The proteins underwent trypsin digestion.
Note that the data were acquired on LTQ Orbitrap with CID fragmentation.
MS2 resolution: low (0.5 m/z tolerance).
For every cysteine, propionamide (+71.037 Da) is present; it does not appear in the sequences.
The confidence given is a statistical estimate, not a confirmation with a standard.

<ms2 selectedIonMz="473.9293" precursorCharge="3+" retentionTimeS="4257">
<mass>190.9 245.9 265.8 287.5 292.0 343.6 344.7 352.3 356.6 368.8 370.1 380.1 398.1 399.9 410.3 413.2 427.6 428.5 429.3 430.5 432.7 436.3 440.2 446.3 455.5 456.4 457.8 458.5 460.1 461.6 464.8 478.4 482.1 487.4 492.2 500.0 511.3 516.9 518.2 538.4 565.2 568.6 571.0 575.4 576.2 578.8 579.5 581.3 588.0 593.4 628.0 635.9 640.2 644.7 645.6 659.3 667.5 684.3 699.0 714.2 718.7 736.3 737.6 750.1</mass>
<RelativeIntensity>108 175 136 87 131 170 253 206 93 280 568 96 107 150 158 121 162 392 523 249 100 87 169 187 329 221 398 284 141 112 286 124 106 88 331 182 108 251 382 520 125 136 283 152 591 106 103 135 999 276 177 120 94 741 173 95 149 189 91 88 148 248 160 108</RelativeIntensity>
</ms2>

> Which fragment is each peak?
y_5 565.2 | y_7 736.3 | y_7++ 368.8 | y_10++ 538.4 | y_11++ 588.0 | y_12++ 644.7 | b_2 245.9 | b_4 457.8 | b_5 571.0 | b_6 684.3 | b_8++ 428.5

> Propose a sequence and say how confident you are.
MNVLLINGSPHPK (confidence 99%)

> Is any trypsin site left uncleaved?
None.

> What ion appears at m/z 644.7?
m/z 644.7 = y_12++; the last 12 residues (NVLLINGSPHPK), charge 2+.